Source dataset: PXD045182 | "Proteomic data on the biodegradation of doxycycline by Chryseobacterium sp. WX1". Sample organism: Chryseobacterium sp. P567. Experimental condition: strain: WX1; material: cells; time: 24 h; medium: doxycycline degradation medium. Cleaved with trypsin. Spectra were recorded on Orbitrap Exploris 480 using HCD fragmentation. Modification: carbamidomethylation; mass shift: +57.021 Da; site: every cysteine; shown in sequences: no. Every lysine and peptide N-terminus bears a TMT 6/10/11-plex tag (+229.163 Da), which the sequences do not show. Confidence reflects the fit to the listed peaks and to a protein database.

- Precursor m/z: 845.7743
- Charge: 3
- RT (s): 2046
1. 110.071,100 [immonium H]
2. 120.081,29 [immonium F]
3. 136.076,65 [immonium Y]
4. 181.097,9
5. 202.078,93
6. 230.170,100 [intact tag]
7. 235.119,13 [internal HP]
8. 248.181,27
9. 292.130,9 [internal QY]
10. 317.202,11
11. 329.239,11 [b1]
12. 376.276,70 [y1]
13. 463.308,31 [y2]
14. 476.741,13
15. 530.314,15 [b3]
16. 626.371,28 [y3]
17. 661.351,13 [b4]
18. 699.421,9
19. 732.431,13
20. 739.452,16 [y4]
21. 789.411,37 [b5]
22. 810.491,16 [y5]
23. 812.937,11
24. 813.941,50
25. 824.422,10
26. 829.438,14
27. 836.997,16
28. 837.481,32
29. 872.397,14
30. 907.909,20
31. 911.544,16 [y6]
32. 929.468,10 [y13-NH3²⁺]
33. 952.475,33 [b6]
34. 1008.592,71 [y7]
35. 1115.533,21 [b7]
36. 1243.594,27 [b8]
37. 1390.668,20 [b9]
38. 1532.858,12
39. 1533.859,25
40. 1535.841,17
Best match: VSNMQYYQFHPTALYSK
ID confidence: almost certain, 99%
Modified residues: only the fixed ones; Precursor mass error: -0.9 ppm; Bond coverage: 15 of 16; Measured neutral mass: 2534.301 Da